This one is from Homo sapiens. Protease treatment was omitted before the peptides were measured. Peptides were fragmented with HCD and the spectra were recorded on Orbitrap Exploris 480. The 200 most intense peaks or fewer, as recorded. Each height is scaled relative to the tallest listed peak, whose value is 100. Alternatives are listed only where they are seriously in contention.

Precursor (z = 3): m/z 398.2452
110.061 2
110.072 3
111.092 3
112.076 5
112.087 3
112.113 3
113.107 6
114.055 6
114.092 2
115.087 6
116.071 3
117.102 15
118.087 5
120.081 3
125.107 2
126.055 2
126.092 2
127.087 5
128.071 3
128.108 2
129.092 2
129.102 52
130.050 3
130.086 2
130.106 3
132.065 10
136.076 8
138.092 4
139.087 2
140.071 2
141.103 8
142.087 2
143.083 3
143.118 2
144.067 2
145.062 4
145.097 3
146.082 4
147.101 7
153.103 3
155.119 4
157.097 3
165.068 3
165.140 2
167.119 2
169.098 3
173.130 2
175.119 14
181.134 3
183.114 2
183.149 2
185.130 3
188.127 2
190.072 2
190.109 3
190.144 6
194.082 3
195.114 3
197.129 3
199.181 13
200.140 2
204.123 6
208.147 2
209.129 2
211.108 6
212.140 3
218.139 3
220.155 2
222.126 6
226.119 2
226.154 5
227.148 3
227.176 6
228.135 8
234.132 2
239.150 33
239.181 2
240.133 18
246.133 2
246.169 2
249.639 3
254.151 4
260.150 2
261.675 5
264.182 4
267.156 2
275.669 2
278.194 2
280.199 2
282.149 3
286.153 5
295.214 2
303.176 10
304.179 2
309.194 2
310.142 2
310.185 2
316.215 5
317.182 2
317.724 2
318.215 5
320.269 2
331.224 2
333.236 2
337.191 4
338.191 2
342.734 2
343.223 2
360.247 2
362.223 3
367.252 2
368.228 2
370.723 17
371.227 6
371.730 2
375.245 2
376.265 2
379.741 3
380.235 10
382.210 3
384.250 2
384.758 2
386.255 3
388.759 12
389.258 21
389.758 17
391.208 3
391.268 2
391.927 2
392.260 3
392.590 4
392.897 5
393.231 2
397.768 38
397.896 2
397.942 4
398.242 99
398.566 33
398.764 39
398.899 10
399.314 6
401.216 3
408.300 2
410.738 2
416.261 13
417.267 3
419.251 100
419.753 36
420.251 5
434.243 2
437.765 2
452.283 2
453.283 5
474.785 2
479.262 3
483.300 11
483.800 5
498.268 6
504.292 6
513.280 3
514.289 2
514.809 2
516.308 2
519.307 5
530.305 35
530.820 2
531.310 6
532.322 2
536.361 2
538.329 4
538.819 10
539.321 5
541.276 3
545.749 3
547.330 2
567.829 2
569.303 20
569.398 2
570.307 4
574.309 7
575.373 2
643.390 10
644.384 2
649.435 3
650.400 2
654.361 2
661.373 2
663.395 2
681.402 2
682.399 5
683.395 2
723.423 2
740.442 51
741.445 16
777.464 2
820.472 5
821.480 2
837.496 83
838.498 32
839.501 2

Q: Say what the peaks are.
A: 419.251 y7^2; 398.242 precursor^3; 837.496 y7; 740.442 y6; 419.753 y7^2 iso1; 530.305 y4; 838.498 y7 iso1; 370.723 y6^2; 741.445 y6 iso1; 175.119 y1; 416.261 y3; 483.300 y8^2; 538.819 y9-NH3^2; 303.176 y2; 643.390 y5; 228.135 b2; 371.227 y6^2 iso1; 531.310 y4 iso1; 211.108 b2-NH3; 420.251 y7^2 iso2; 453.283 b4; 286.153 y2-NH3; 820.472 y7-NH3; 226.154 int KP; 539.321 y9-NH3^2 iso1; 483.800 y8^2 iso1; 195.114 int PP; 513.280 y4-NH3; 112.087 imm R-NH3; 417.267 y3 iso1; 227.148 b4^2; 218.139 b4-H2O^2; 167.119 int PP-CO; 839.501 y7 iso2; 410.738 y7-NH3^2; 200.140 a2; 474.785 y8-NH3^2; 532.322 b5-H2O; 275.669 b5^2; 267.156 b5-NH3^2; 514.289 y4-NH3 iso1; 777.464 b7; 723.423 y6-NH3; 821.480 y7-NH3 iso1; 547.330 y9^2; 304.179 y2 iso1; 371.730 y6^2 iso2

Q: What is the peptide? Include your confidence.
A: VQKPPLNIQR
Match confidence: 99%